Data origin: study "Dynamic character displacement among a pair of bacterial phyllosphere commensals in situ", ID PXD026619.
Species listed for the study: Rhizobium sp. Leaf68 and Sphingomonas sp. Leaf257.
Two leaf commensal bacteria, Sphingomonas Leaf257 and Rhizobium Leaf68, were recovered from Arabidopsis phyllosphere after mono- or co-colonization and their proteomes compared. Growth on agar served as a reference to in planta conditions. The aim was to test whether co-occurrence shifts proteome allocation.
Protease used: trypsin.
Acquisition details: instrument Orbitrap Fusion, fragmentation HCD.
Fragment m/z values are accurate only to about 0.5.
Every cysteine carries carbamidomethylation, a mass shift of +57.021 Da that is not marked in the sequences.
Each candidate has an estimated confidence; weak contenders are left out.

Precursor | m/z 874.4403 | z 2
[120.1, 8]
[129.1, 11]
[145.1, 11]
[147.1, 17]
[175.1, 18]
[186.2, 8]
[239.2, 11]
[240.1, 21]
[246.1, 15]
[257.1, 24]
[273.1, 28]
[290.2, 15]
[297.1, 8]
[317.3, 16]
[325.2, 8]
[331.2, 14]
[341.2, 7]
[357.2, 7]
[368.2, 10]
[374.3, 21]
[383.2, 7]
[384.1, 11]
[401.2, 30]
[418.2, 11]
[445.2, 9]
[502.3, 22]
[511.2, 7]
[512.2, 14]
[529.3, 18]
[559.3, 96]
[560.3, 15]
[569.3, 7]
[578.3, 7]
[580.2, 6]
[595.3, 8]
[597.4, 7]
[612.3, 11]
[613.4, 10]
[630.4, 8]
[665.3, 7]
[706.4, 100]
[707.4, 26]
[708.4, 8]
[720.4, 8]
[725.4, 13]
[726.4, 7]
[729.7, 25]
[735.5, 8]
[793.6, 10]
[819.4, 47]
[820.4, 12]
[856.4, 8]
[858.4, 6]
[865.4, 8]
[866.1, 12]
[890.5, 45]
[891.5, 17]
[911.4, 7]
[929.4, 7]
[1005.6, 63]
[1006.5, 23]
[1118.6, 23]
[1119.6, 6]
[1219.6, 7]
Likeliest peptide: SGQQQTLDALFGGQAAR
Probability correct: 99%
Elemental formula: C73H118N24O26 | Error: +0.7 ppm | Explained intensity: 70% | Bonds covered: 15 of 16 | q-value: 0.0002 | Measured neutral mass: 1746.866 Da | Residues whose order the peaks leave open: S1-G2
Ion assignments:
- immonium F, 120.1
- b2, 145.1
- y1, 175.1
- y2, 246.1
- b3, 273.1
- y3, 317.3
- b4-H2O, 383.2
- b4-NH3, 384.1
- b4, 401.2
- y4, 445.2
- y5, 502.3
- b5-H2O, 511.2
- b5-NH3, 512.2
- b5, 529.3
- y6, 559.3
- y6 13C, 560.3
- b6-H2O, 612.3
- b6, 630.4
- y13-H2O^2+, 665.3
- y7, 706.4
- y7 13C, 707.4
- b7-H2O, 725.4
- y15-H2O^2+, 793.6
- y8, 819.4
- y8 13C, 820.4
- b8, 858.4
- y9, 890.5
- y9 13C, 891.5
- b9-H2O, 911.4
- b9, 929.4
- y10, 1005.6
- y10 13C, 1006.5
- y11, 1118.6
- y11 13C, 1119.6
- y12, 1219.6